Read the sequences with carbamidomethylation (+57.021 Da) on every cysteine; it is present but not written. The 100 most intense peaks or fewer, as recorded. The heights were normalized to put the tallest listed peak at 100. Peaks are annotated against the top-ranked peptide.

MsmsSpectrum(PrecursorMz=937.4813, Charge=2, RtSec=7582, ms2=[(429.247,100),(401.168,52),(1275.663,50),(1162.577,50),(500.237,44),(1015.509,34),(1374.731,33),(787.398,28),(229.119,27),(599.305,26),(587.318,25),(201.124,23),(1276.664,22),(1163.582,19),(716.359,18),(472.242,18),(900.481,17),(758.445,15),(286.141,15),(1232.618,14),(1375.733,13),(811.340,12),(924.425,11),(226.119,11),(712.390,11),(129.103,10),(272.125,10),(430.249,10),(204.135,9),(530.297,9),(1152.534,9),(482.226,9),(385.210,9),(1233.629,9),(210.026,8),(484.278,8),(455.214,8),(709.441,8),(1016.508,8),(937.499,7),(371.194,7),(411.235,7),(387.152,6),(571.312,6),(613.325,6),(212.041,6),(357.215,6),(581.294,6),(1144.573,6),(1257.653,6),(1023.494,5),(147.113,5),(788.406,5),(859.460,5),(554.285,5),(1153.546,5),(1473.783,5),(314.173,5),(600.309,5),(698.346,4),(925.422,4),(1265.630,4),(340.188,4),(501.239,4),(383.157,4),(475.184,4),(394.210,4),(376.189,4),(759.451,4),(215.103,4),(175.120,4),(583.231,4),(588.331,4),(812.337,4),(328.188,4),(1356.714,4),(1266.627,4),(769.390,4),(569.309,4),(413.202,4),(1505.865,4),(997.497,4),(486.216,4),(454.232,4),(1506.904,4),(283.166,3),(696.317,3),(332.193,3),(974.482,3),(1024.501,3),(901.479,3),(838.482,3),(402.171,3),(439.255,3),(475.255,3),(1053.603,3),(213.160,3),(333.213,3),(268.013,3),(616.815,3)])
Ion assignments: 147.11 (y1 +K) | 204.14 (y2 +G) | 332.19 (y3 +Q) | 429.25 (y4 +P) | 530.30 (y5 +T) | 587.32 (y6 +G) | 716.36 (y7 +E) | 787.40 (y8 +A) | 900.48 (y9 +I) | 1015.51 (y10 +D) | 1162.58 (y11 +F) | 1275.66 (y12 +L) | 1374.73 (y13 +V) | 229.12 (b2 +DL) | 286.14 (b3 +G) | 401.17 (b4 +D) | 500.24 (b5 +V) | 599.31 (b6 +V) | 712.39 (b7 +L) | 859.46 (b8 +F) | 974.48 (b9 +D) | 129.10 (y1-H2O) | 411.24 (y4-H2O) | 569.31 (y6-H2O) | 698.35 (y7-H2O) | 769.39 (y8-H2O) | 997.50 (y10-H2O) | 1144.57 (y11-H2O) | 1257.65 (y12-H2O) | 1356.71 (y13-H2O) | 383.16 (b4-H2O) | 482.23 (b5-H2O) | 581.29 (b6-H2O) | 201.12 (a2) | 472.24 (a5) | 571.31 (a6) | 213.16 (int VL) | 215.10 (int DV) | 226.12 (int PQ) | 272.13 (int GDV) | 314.17 (int DVV) | 371.19 (int GDVV) | 376.19 (int LFD) | 385.21 (int LGDV) | 475.26 (int VLFD) | 402.17 (b4 M+1) | 430.25 (y4 M+1) | 501.24 (b5 M+1) | 600.31 (b6 M+1) | 788.41 (y8 M+1) | 901.48 (y9 M+1) | 1016.51 (y10 M+1) | 1163.58 (y11 M+1) | 1276.66 (y12 M+1) | 1375.73 (y13 M+1)
Top hit: DLGDVVLFDIAEGTPQGK, probability 0.99
PTMs: none | Calculated mass: 1872.9469 Da | Intensity explained: 77% | Precursor neutral mass: 1872.948 Da

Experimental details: Protein cleavage by trypsin. Analysis was carried out on Q Exactive.